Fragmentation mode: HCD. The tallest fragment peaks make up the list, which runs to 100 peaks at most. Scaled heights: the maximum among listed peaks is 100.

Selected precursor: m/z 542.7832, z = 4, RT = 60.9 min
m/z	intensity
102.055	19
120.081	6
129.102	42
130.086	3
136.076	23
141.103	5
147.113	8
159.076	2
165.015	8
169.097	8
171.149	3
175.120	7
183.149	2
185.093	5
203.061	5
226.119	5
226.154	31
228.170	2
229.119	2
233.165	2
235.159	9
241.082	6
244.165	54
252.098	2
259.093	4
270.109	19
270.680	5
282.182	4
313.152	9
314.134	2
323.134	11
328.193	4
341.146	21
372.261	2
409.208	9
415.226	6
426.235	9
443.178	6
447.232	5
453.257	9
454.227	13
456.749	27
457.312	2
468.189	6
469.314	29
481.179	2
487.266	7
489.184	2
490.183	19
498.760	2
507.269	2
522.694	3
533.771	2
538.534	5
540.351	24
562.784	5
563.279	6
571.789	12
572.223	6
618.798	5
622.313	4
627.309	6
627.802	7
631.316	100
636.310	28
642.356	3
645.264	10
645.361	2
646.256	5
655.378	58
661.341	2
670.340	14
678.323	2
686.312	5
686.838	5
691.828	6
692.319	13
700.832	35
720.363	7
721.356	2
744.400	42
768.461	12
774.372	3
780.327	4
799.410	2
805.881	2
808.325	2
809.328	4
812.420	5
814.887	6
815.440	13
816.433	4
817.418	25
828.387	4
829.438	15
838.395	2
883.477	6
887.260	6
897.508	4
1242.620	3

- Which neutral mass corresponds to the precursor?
  With 1.00728 as the proton mass, (m/z − 1.00728) × 4 = 2167.104 Da.

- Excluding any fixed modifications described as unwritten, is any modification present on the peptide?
  Negative.

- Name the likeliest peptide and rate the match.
  #1 KVTKNEEPSEEEIDAPKPK (confidence 0.99)

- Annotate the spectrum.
  655.38 = y6 | 244.17 = y2 | 129.10 = y1-H2O | 700.83 = b12 2+ | 226.15 = y2-H2O | 469.31 = y4 | 636.31 = b11 2+ | 540.35 = y5 | 102.06 = Imm-E | 829.44 = b7 | 670.34 = y12 2+ | 692.32 = b12-NH3 2+ | 571.79 = b10 2+ | 768.46 = y7 | 235.16 = y4 2+ | 147.11 = y1 | 627.80 = b11-NH3 2+ | 627.31 = b11-H2O 2+ | 691.83 = b12-H2O 2+ | 572.22 = internal PSEEE | 443.18 = internal EEPS | 563.28 = b10-NH3 2+ | 415.23 = b7 2+ | 814.89 = b14 2+ | 270.68 = y5 2+ | 562.78 = b10-H2O 2+ | 812.42 = b7-NH3 | 447.23 = y12 3+ | 328.19 = y6 2+ | 897.51 = y8 | 130.09 = y1-NH3 | 1242.62 = y11 | 498.76 = b9-NH3 2+ | 457.31 = b4 | 372.26 = y3 | 507.27 = b9 2+ | 805.88 = b14-H2O 2+ | 228.17 = b2 | 661.34 = y12-H2O 2+ | 314.13 = internal EPS

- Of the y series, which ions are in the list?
  y1, y2, y3, y4, y5, y6, y7, y8, y11 and y12.